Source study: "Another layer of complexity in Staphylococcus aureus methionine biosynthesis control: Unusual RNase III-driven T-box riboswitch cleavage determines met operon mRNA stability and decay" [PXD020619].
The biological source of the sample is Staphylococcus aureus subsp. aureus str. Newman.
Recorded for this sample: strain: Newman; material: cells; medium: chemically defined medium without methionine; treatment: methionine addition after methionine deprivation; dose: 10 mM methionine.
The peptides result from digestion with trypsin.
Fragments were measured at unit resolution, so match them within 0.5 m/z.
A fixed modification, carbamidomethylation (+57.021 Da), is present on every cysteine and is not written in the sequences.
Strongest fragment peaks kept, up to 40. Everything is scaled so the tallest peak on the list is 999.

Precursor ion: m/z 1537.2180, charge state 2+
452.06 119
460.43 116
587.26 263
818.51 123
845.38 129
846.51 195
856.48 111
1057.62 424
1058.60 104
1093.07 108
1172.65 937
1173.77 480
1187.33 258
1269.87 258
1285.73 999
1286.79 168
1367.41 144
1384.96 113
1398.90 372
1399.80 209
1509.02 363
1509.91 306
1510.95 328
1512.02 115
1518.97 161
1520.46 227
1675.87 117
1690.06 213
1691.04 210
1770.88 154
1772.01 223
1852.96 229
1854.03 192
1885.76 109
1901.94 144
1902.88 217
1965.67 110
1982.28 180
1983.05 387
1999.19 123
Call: QYDVINETEEYYQIIDNSGLVGGYYK 0.90
Monoisotopic mass: 3072.4240 Da
Precursor error: -0.8 ppm
Matched intensity: 61%
Order not fixed by the main ion series: Q1-E9, Y12-Q13, N17-S18, G19-V21, G22-K26
Fragment ions: {"1285.73": "y12+", "1172.65": "y11+", "1173.77": "y11+ isotope", "1057.62": "y10+", "1398.90": "y13+", "587.26": "y5+", "1852.96": "y16+", "1772.01": "b14-NH3+", "1690.06": "y15+", "1691.04": "y15+ isotope", "1399.80": "y13+ isotope", "1854.03": "y16+ isotope", "1982.28": "y17+", "1286.79": "y12+ isotope", "1770.88": "b14-H2O+", "1901.94": "b15+", "845.38": "b7-NH3+", "1675.87": "b13+", "1384.96": "b11+", "856.48": "y8+", "1058.60": "y10+ isotope"}